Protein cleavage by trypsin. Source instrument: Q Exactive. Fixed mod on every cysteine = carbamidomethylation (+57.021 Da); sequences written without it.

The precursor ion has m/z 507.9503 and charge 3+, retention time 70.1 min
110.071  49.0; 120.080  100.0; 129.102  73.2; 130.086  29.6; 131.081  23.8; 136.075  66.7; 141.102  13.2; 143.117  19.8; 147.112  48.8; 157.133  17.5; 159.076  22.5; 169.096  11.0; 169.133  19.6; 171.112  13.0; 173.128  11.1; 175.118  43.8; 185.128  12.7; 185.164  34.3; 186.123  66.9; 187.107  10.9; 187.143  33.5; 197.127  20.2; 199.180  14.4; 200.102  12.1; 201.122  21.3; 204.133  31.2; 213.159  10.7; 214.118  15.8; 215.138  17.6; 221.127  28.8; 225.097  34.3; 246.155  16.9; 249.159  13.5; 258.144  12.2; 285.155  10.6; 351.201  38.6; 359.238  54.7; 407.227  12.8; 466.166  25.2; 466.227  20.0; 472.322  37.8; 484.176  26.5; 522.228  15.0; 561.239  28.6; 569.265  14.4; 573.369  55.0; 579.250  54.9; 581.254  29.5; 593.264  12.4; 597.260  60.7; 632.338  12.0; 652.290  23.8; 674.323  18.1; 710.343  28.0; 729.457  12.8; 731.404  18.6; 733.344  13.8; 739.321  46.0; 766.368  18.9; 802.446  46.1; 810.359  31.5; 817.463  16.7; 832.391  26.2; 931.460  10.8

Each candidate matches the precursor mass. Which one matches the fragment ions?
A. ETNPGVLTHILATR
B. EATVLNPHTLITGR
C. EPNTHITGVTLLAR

EPNTHITGVTLLAR, choice C. The counts of b and y ions that match are 2 for A, 1 for B and 7 for C.

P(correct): 0.99
Labelled peaks:
110.071: immonium H
175.118: y1
246.155: y2
258.144: internal-TGV
359.238: y3
472.322: y4
561.239: b5-H2O
573.369: y5
579.250: b5
674.323: b6-H2O
729.457: y7
832.391: b8-H2O
931.460: b9-H2O